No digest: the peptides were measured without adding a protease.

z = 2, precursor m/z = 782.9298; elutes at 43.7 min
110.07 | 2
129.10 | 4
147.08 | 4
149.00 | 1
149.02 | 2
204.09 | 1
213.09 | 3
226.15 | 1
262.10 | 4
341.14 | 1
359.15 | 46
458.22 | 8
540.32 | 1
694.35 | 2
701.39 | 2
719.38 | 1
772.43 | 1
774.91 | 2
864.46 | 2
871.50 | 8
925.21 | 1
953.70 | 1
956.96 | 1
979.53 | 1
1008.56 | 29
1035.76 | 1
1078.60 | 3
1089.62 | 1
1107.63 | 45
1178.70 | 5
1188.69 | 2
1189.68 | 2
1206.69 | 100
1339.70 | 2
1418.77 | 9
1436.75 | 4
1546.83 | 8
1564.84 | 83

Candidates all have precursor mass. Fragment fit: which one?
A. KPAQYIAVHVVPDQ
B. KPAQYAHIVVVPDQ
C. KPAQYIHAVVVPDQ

A, peptide KPAQYIAVHVVPDQ.

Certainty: near certain, 99%
Peaks accounted for: 1206.69 (b11) | 1564.84 (precursor) | 359.15 (y3) | 1107.63 (b10) | 1008.56 (b9) | 1418.77 (b13) | 458.22 (y4) | 871.50 (b8) | 1178.70 (a11) | 262.10 (y2) | 1436.75 (y13) | 147.08 (y1) | 213.09 (int(PD)) | 1339.70 (y12) | 1188.69 (b11-H2O) | 694.35 (y6) | 864.46 (y8) | 110.07 (immonium H) | 1189.68 (b11-NH3) | 701.39 (b6) | 226.15 (b2) | 772.43 (b7) | 341.14 (y3-H2O) | 1089.62 (b10-H2O)